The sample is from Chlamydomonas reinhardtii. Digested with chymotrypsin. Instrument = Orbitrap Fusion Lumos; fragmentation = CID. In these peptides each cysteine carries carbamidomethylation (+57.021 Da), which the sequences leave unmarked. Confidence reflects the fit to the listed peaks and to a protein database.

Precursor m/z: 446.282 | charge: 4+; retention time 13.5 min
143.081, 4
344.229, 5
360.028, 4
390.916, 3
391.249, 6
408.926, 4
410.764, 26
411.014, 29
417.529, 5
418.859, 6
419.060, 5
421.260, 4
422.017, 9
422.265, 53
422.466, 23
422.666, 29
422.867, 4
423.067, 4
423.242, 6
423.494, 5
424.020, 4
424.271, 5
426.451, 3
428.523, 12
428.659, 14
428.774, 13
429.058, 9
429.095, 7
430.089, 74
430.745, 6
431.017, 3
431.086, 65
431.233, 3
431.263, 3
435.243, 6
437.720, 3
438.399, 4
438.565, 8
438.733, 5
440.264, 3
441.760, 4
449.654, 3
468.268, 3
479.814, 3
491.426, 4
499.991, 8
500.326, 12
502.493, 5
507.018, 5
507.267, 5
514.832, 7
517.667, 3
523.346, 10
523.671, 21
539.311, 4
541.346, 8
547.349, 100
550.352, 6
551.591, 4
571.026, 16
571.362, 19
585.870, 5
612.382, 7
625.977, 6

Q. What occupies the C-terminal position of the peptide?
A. Alanine, i.e. A.

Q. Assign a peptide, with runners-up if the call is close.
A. AAAAAKKAAAAAKKKAKAAA
Confidence: firm
Runners-up: nothing close

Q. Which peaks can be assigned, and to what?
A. 143.081 [b2+]; 344.229 [y7++]; 390.916 [y13+++]; 410.764 [y18++++]; 411.014 [y18++++ M+1]; 428.523 [y19++++]; 428.774 [y19++++ M+1]; 431.263 [y5+]; 499.991 [y16+++]; 500.326 [y16+++ M+1]; 514.832 [y11++]; 517.667 [b17+++]; 523.671 [y17+++]; 541.346 [b18+++]; 547.349 [y18+++]; 550.352 [y12++]; 571.026 [y19+++]; 571.362 [y19+++ M+1]; 585.870 [y13++]; 612.382 [b7+]